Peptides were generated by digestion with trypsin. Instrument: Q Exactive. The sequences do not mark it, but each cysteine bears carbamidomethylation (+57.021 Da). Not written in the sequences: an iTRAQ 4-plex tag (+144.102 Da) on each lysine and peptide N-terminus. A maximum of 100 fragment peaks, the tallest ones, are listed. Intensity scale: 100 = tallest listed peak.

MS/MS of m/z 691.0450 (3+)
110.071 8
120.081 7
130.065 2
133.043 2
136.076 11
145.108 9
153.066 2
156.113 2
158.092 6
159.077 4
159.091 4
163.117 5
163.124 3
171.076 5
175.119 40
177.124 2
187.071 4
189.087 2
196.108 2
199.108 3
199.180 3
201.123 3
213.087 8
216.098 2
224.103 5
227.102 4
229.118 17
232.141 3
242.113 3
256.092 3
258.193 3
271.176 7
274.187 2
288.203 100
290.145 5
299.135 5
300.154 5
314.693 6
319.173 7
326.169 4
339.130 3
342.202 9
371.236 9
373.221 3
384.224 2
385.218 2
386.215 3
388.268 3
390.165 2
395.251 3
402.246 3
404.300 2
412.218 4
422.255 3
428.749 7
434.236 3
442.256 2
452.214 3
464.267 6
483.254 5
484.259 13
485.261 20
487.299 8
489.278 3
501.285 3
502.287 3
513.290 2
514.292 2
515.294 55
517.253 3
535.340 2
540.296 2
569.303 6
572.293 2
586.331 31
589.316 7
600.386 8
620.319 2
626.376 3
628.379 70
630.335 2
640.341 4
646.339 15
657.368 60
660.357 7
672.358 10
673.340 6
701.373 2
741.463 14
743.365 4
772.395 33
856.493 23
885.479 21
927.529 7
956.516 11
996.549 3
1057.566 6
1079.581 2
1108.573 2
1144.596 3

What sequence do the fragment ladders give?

The 3+ precursor at m/z 691.0450 corresponds to a neutral mass of 2070.113 Da.

The y ladder begins at 19.018 (water plus a proton) and is read from the C-terminus:
y1 175.119: +156.101 = R
y2 288.203: +113.084 = L/I
y3 402.246: +114.043 = N
y4 489.278: +87.032 = S
y5 586.331: +97.053 = P
y6 657.368: +71.037 = A
y7 772.395: +115.027 = D
y8 885.479: +113.084 = L/I
y9 956.516: +71.037 = A
y10 1057.566: +101.050 = T
y11 1144.596: +87.030 = S
Last y ion to MH+: 926.52 = a gap (residues unknown)

b series, reading in from the N-terminus, initial value a proton (1.007):
b1 232.141: +231.134 = S with the terminal +144.10
b2 319.173: +87.032 = S
b4 515.294: +196.121 = maybe P + V; order not shown
b5 628.379: +113.085 = L/I
b6 741.463: +113.084 = L/I
b7 856.493: +115.030 = D
b8 927.529: +71.036 = A

Partial sequence: SS[196.121 Da]LLDASTALDAPSNLR. Read L as L or I.

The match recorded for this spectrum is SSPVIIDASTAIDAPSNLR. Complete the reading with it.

196.121: PV, 196.121 by calculation
Whole peptide: calculated 2070.108 Da, measured 2070.113.

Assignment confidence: near certain, 99%
Peak identities:
145.108 → whole tag
158.092 → y1-NH3
159.077 → internal-AS
171.076 → internal-ST-H2O
175.119 → y1
187.071 → internal-DA
189.087 → internal-ST
201.123 → internal-ID-CO
229.118 → internal-ID
232.141 → b1
271.176 → y2-NH3
288.203 → y2
299.135 → internal-PSN
300.154 → internal-IDA
319.173 → b2
342.202 → internal-IID
385.218 → y3-NH3
402.246 → y3
412.218 → internal-PSNL
434.236 → y8-H2O²⁺
487.299 → a4
489.278 → y4
515.294 → b4
569.303 → y5-NH3
586.331 → y5
600.386 → a5
628.379 → b5
640.341 → y6-NH3
657.368 → y6
741.463 → b6
772.395 → y7
856.493 → b7
885.479 → y8
927.529 → b8
956.516 → y9
996.549 → b9-H2O
1057.566 → y10
1144.596 → y11